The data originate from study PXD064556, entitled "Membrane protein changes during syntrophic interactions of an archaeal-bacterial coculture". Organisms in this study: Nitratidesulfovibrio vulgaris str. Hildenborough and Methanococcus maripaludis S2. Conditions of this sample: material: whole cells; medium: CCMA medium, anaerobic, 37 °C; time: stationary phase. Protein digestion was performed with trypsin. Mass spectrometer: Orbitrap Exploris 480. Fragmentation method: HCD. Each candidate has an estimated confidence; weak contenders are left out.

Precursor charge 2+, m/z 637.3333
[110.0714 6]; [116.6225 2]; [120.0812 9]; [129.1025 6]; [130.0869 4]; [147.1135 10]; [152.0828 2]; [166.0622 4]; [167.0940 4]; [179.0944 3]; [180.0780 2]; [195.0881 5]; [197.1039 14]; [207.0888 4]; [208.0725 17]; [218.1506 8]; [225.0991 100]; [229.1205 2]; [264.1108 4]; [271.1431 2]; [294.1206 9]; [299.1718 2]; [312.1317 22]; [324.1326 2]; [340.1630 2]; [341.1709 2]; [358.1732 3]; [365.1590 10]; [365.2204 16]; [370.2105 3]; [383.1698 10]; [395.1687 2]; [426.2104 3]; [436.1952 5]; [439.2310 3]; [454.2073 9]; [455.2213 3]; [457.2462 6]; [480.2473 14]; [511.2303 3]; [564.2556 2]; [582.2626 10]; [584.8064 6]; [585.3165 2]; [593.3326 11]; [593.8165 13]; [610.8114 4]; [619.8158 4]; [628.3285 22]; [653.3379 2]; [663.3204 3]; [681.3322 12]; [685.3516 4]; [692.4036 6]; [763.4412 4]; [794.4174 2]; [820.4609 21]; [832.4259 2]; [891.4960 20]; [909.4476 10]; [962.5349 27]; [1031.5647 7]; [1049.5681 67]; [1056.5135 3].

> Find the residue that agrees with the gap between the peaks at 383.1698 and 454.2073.
gap=71.0375; residue=alanine (A); residue mass=71.0371

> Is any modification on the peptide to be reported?
No modifications to list.

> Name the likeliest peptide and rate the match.
* SHSAAGAVIDFAK, 99%

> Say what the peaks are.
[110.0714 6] imm. H; [116.6225 2] unknown; [120.0812 9] imm. F; [129.1025 6] y1-18; [130.0869 4] y1-17; [147.1135 10] y1; [152.0828 2] unknown; [166.0622 4] unknown; [167.0940 4] unknown; [179.0944 3] unknown; [180.0780 2] unknown; [195.0881 5] unknown; [197.1039 14] a2; [207.0888 4] b2-18; [208.0725 17] unknown; [218.1506 8] y2; [225.0991 100] b2; [229.1205 2] int(ID); [264.1108 4] unknown; [271.1431 2] int(AAGA); [294.1206 9] b3-18; [299.1718 2] int(AGAV); [312.1317 22] b3; [324.1326 2] unknown; [340.1630 2] unknown; [341.1709 2] b8^2+; [358.1732 3] unknown; [365.1590 10] b4-18; [365.2204 16] y3; [370.2105 3] unknown; [383.1698 10] b4; [395.1687 2] unknown; [426.2104 3] a5; [436.1952 5] b5-18; [439.2310 3] unknown; [454.2073 9] b5; [455.2213 3] unknown; [457.2462 6] unknown; [480.2473 14] y4; [511.2303 3] b6; [564.2556 2] b7-18; [582.2626 10] b7; [584.8064 6] y12-18^2+; [585.3165 2] unknown; [593.3326 11] y5; [593.8165 13] y12^2+; [610.8114 4] unknown; [619.8158 4] unknown; [628.3285 22] parent-18^2+; [653.3379 2] a8; [663.3204 3] b8-18; [681.3322 12] b8; [685.3516 4] unknown; [692.4036 6] y6; [763.4412 4] y7; [794.4174 2] b9; [820.4609 21] y8; [832.4259 2] unknown; [891.4960 20] y9; [909.4476 10] b10; [962.5349 27] y10; [1031.5647 7] y11-18; [1049.5681 67] y11; [1056.5135 3] b11.

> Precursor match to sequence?
The computed m/z is 637.3304; the error is therefore +4.5 ppm.

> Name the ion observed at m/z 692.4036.
That peak, m/z 692.4036, is y6: the last 6 residues (VIDFAK), charge 1+.

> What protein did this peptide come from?
Universal stress protein family (DVU_2100, Q72A97, Nitratidesulfovibrio vulgaris), residues 85 to 97.